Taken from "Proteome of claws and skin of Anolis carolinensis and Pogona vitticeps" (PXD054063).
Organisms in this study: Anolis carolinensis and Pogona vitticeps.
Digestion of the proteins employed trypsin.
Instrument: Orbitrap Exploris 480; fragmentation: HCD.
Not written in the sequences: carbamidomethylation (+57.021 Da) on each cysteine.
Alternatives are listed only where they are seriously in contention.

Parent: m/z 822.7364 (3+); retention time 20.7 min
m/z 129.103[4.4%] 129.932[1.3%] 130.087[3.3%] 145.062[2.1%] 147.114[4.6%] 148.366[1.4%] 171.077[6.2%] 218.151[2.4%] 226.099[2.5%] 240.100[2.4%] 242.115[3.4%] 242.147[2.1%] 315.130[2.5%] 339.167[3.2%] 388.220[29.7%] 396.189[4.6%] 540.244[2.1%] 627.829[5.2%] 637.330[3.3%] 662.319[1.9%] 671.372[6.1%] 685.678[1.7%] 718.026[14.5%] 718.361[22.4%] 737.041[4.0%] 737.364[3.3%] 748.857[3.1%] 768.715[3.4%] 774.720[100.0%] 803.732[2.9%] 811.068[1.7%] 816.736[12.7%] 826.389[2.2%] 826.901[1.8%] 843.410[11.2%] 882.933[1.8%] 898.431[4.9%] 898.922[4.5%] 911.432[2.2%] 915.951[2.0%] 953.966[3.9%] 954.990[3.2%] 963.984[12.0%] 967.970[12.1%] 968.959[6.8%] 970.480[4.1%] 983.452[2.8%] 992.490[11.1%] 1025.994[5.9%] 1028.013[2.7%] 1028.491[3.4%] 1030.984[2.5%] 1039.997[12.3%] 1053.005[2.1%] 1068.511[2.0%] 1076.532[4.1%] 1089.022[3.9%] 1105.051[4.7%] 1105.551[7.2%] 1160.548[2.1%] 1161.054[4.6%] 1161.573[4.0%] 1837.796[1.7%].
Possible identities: {"GSP[+15.9949]GPAGP[+15.9949]KGSTGEAGRP[+15.9949]GEP[+15.9949]GLP[+15.9949]GAK": "leaning, 75%"}
Precursor neutral mass: 2465.187 Da
Peak identities: y(1)+ (147.114), y(2)+ (218.151), y(4)+ (388.220), y(7)+ (671.372), y(10)+ (970.480), y(13)++ (627.829), y(18)++ (843.410), y(20)++ (963.984), y(21)++ (992.490), y(22)++ (1028.013), y(23)++ (1076.532), y(24)++ (1105.051), y(24)+++ (737.041), y(25)++ (1161.573), y(25)+++ (774.720), y(26)+++ (803.732), b(2)+ (145.062), b(4)+ (315.130), b(7)+ (540.244), b(17)++ (748.857), b(22)++ (983.452), b(23)++ (1039.997), b(26)++ (1160.548), y(1)-H2O+ (129.103), y(1)-NH3+ (130.087), b(3)-H2O+ (240.100), b(23)-H2O++ (1030.984), parent-H2O+++ (816.736), internal AGP[+15.9949] (242.115), internal P[+15.9949]GPA (339.167), internal P[+15.9949]GPAG (396.189), y(24)++ M+1 (1105.551), b(26)++ M+1 (1161.054)